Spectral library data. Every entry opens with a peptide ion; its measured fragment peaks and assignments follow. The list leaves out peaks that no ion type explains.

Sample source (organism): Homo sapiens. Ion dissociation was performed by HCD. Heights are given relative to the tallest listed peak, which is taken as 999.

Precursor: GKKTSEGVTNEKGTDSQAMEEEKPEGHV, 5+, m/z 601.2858
101.071,150 (immonium Q)
102.054,269 (immonium E)
104.053,222 (immonium M)
110.071,316 (immonium H)
175.090,128 (int(AM-CO))
186.122,137 (b_2+)
203.083,112 (int(AM))
216.097,199 (int(TN))
261.089,123 (int(ME))
312.166,192 (y_3+)
344.685,108 (b_7++)
394.219,212 (b_8++)
398.200,109 (y_7++)
444.742,161 (b_9++)
518.239,248 (y_9-H2O++)
527.244,545 (y_9++)
538.260,757 (y_5+)
540.604,246 (b_16+++)
583.282,150 (b_17+++)
592.762,819 (y_10++)
597.677,199 (precursor-H2O^5)
597.881,506 (precursor-NH3^5)
598.083,226 (precursor-NH3^5 13C)
598.281,184 (precursor-NH3^5 13C2)
598.481,209 (precursor-NH3^5 13C3)
628.282,989 (y_11++)
631.341,163 (b_6+)
666.356,186 (y_6+)
683.802,182 (y_12-NH3++)
688.367,416 (b_7+)
692.313,163 (y_12++)
705.649,209 (y_19+++)
735.826,116 (y_13++)
739.329,630 (y_20+++)
739.662,999 (y_20+++ 13C)
766.881,157 (b_15++)
767.376,274 (b_15++ 13C)
787.429,229 (b_8+)
795.401,192 (y_7+)
801.390,179 (b_16-H2O++)
810.399,427 (b_16++)
872.367,193 (y_16++)
874.425,324 (b_17++)
901.442,128 (b_18-NH3++)
909.949,271 (b_18++)
924.438,194 (y_8+)
1053.481,325 (y_9+)
Reliability: 99%

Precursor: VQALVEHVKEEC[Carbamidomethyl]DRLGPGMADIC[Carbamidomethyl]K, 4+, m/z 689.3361
129.102,79 (y_1-H2O+)
133.043,52 (immonium C(cam))
147.112,52 (y_1+)
185.127,33 (int(AL))
200.102,47 (int(QA))
200.138,66 (a_2+)
211.107,125 (b_2-NH3+)
228.133,382 (b_2+)
299.170,96 (b_3+)
307.142,154 (y_2+)
313.188,21 (int(QAL))
420.227,82 (y_3+)
609.306,27 (y_11++)
703.336,37 (b_12-NH3++)
705.659,95 (y_18+++)
748.675,91 (y_19+++)
781.698,144 (y_20+++)
811.351,23 (y_14++)
819.391,207 (y_21+++)
843.071,999 (y_22+++)
875.873,97 (y_15++)
885.758,235 (y_23+++)
939.927,108 (y_16++)
940.426,152 (y_16++ 13C)
989.459,67 (y_17++)
1057.989,48 (y_18++)
1058.486,72 (y_18++ 13C)
1122.510,43 (y_19++)
1172.042,35 (y_20++)
Reliability: 99%

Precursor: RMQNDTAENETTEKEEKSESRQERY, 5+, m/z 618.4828
102.054,191 (immonium E)
201.087,64 (int(AE))
230.077,93 (int(ND))
244.090,102 (int(EN))
265.627,70 (b_4++)
288.148,268 (b_2+)
314.628,70 (b_5-NH3++)
323.140,175 (b_5++)
364.660,232 (b_6-H2O++)
373.664,219 (b_6++)
400.177,107 (b_7-H2O++)
416.206,354 (b_3+)
419.710,75 (y_6++)
527.745,96 (y_8++)
530.247,245 (b_4+)
591.785,72 (y_9++)
600.287,86 (y_14+++)
600.618,146 (y_14+++ 13C)
614.879,99 (precursor-H2O^5)
615.077,268 (precursor-NH3^5)
615.276,238 (precursor-NH3^5 13C)
615.478,124 (precursor-NH3^5 13C2)
633.968,445 (y_15+++)
645.273,590 (b_5+)
656.315,87 (y_10++)
676.982,442 (y_16+++)
714.997,978 (y_17+++)
720.836,79 (y_11++)
721.332,109 (y_11++ 13C)
728.312,172 (b_6-H2O+)
746.325,416 (b_6+)
758.010,999 (y_18+++)
781.691,975 (y_19+++)
784.883,127 (y_12++)
815.375,213 (y_20+++)
817.359,364 (b_7+)
849.400,146 (y_13++)
899.928,195 (y_14++)
946.394,85 (b_8+)
950.445,212 (y_15++)
Reliability: 99%

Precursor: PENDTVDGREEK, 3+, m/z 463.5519
129.104,372 (y_1-H2O+)
130.088,124 (y_1-NH3+)
147.114,346 (y_1+)
199.110,579 (a_2+)
227.106,469 (b_2+)
258.147,248 (y_2-H2O+)
276.159,127 (y_2+)
309.667,855 (y_5++)
341.149,89 (b_3+)
367.179,126 (y_6++)
416.717,112 (y_7++)
456.180,380 (b_4+)
467.242,387 (y_8++)
516.243,112 (y_9-NH3++)
524.750,112 (y_9++)
539.218,107 (b_5-H2O+)
557.231,276 (b_5+)
573.268,107 (y_10-NH3++)
581.775,817 (y_10++)
618.332,633 (y_5+)
637.296,142 (y_11-H2O++)
646.296,598 (y_11++)
716.330,109 (y_6-NH3+)
733.355,999 (y_6+)
771.312,107 (b_7+)
832.426,338 (y_7+)
933.481,250 (y_8+)
Reliability: 99%

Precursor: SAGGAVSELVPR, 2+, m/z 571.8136
131.082,147 (a_2+)
159.077,208 (b_2+)
186.088,28 (int(AGG))
216.099,76 (b_3+)
255.111,26 (b_4-H2O+)
272.173,446 (y_2+)
273.120,70 (b_4+)
285.155,31 (int(GGAV))
316.161,40 (a_5+)
326.147,245 (b_5-H2O+)
344.157,250 (b_5+)
371.243,166 (y_3+)
415.232,86 (a_6+)
425.216,135 (b_6-H2O+)
443.227,182 (b_6+)
484.324,152 (y_4+)
492.776,35 (y_10++)
562.805,81 (precursor-H2O++)
613.369,160 (y_5+)
700.401,999 (y_6+)
754.373,36 (b_9-H2O+)
772.387,67 (b_9+)
799.470,544 (y_7+)
853.447,84 (b_10-H2O+)
870.506,120 (y_8+)
927.531,106 (y_9+)
984.552,360 (y_10+)
Reliability: 99%